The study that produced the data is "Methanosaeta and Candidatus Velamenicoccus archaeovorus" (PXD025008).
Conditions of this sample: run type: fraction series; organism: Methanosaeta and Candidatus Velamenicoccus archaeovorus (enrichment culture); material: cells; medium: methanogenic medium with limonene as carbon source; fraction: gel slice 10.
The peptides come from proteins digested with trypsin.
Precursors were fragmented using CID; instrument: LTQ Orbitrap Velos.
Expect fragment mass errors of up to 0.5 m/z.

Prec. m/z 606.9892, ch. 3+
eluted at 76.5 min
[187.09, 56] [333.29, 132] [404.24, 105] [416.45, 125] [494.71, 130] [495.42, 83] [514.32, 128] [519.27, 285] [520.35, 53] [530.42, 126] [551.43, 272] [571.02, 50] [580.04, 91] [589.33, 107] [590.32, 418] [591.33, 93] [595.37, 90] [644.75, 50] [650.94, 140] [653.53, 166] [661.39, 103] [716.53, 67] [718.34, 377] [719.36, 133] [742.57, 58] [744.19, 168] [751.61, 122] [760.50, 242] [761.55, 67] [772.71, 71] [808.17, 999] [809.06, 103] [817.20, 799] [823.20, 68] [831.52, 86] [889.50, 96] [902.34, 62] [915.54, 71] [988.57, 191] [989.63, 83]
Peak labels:
y3 +GTR	333.29
y4 +A	404.24
y5 +D	519.27
y6 +A	590.32
y7 +Q	718.34
y8 +L	831.52
y8 2+	416.45
y10 2+ +EV	530.42
y11 2+ +V	580.04
y12 2+ +F	653.53
y15 2+ +IDV	817.20
b2 +SV	187.09
b5 +IDV	514.32
b6 +F	661.39
b7 +V	760.50
b8 +E	889.50
b9 +V	988.57
b9 2+	494.71
b10 2+ +L	551.43
b12 2+ +QA	650.94
b14 2+ +DA	744.19
b15 2+ +G	772.71
b16 2+ +T	823.20
y11-H2O 2+	571.02
y14-H2O 2+	751.61
y15-H2O 2+	808.17
b7-H2O	742.57
y5 isotope	520.35
y6 isotope	591.33
y7 isotope	719.36
b7 isotope	761.55
b9 isotope	989.63
Top hit: SVIDVFVEVLQADAGTR [0.99]
Chemical formula: C80H131N21O27
Monoisotopic mass: 1817.9523 Da
Backbone bonds with an ion: 13 of 16
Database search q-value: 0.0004
Observed mass: 1817.946 Da
Stretches of unproven order: S1-V2, I3-V5